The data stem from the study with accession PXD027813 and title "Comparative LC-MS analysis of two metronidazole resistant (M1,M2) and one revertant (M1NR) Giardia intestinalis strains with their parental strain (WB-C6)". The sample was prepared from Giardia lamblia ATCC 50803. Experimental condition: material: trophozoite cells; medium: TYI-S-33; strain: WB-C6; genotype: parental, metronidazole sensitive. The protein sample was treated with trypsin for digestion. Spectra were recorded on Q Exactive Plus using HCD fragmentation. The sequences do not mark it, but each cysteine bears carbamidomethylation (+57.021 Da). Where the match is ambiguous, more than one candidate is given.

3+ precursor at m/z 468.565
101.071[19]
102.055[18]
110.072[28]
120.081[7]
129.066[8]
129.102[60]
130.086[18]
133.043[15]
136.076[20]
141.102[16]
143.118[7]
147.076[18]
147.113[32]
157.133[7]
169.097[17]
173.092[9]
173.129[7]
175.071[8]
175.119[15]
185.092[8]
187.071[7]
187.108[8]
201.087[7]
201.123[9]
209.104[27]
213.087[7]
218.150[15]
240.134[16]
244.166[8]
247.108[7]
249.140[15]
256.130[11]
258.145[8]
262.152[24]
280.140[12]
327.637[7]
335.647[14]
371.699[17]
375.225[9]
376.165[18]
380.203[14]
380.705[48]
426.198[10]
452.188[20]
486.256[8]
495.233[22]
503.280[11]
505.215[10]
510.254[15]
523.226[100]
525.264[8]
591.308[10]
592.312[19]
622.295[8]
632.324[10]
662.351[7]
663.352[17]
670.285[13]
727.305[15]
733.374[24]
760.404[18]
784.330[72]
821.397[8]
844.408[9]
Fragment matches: 101.071 = a1, 102.055 = E immonium, 175.119 = y1, 262.152 = y2, 591.308 = y5, 662.351 = y6
Matches:
1. QLEQENASLESR, 0.90
Mods: none
Backbone bonds with an ion: 4 of 11
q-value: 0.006
Residues the ladder does not order: Q1-N6, S8-E10